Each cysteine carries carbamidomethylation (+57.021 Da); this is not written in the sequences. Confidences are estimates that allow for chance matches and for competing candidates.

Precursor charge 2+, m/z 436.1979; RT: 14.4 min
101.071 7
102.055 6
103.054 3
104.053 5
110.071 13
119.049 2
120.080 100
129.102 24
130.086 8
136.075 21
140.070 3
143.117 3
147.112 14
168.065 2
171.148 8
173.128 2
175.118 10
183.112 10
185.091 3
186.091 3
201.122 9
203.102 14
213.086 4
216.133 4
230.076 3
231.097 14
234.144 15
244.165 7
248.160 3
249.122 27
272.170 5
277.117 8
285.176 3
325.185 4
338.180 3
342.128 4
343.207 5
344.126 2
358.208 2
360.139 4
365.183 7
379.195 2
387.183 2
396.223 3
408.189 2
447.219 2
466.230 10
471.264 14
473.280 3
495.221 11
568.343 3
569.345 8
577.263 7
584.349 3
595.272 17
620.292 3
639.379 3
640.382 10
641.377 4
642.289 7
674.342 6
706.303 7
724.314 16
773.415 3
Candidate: FEETMSK (99%)
Formula: C37H58N8O14S; From protein: Golgi apparatus protein 1-like isoform X1 (LOC116292546, A0A6P8HIS0); Location: 320-326; Precursor neutral mass: 870.381 Da; Stretches of unproven order: none
Fragment ions: 120.080 immonium F; 249.122 a2; 129.102 y1-H2O; 595.272 y5; 724.314 y6; 234.144 y2; 147.112 y1; 203.102 internal ET-CO; 231.097 internal ET; 466.230 y4; 130.086 y1-NH3; 277.117 b2; 577.263 y5-H2O; 706.303 y6-H2O; 365.183 y3; 102.055 immonium E; 104.053 immonium M; 216.133 y2-H2O; 342.128 internal EET-H2O; 360.139 internal EET; 213.086 internal ET-H2O

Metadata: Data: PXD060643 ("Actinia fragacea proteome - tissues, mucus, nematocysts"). Origin (species): Actinia fragacea. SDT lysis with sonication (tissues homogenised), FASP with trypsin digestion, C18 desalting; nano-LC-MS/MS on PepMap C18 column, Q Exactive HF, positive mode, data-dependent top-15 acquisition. Experimental condition: extract: SDT buffer protein extract, trypsin digest. Proteolysis was carried out with trypsin. Tandem mass spectra were obtained on Q Exactive HF.